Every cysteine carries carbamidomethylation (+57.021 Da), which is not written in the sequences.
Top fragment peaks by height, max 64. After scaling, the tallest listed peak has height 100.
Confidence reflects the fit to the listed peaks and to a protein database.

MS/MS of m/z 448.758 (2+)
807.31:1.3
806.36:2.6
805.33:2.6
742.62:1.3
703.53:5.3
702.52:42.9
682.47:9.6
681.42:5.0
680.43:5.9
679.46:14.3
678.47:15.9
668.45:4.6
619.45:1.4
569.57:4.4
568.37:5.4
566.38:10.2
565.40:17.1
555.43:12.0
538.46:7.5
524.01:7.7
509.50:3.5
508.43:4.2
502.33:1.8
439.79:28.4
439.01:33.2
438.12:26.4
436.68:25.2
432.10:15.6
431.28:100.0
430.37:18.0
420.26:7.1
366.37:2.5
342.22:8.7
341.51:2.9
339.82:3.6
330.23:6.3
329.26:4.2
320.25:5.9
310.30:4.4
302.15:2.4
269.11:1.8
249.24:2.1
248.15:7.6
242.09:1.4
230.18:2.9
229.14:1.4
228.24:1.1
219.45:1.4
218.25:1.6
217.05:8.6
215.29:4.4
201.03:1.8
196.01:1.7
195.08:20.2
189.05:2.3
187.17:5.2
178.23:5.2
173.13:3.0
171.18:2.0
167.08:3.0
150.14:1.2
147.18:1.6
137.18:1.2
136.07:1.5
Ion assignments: 329.26 is y3+ +SSK[Label:13C(6)15N(2)], 555.43 is y5+ +LL, 702.52 is y6+ +F, 420.26 is y7++ +H, 195.08 is b2+ +GH, 342.22 is b3+ +F, 568.37 is b5+ +LL, 538.46 is y5-NH3+, 167.08 is a2+, 703.53 is y6+ M+1
Proposed sequence: GHFLLSSK[Label:13C(6)15N(2)]
Match confidence: very high
Modifications: a heavy SILAC label on K8; Calculated mass: 895.5007 Da; Share of listed intensity explained: 21%; Backbone bonds with an ion: 4 of 7; Protein: E3 ubiquitin-protein ligase TRIM21 (TRIM21, P19474); Protein positions: 367-374

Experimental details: The material is from Homo sapiens. The sample: strain: HEK293 Flp-In T-REx; material: GFP-Trap immunoprecipitate from whole-cell extract; treatment: doxycycline induction of GFP-tagged bait; time: 3 h induction; extract: SDS-PAGE gel slices, in-gel trypsin digest; mixed silac conditions: parental control cells (light), GFP-NHP2 (medium), GFP-GAR1 (heavy). enzyme=trypsin. Acquisition instrument: LTQ Orbitrap Elite. Low-resolution MS/MS; allow 0.5 m/z on fragment masses.